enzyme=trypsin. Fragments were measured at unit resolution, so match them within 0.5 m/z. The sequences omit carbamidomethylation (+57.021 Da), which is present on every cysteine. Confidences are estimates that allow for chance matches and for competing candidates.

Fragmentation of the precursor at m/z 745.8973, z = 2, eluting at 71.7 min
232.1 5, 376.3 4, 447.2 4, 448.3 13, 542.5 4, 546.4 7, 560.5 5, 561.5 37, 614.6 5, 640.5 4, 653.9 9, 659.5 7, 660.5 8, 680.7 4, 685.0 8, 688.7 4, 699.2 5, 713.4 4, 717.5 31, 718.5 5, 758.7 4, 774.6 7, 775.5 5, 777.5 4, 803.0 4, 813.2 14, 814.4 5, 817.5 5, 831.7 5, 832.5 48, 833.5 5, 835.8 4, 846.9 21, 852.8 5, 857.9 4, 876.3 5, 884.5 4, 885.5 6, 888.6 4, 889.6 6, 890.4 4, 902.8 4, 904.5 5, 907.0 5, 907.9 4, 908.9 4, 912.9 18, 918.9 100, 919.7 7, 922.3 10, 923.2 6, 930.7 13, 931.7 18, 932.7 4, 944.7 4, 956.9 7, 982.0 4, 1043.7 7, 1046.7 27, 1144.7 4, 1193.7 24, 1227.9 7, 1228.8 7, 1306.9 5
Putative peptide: no peptide assigned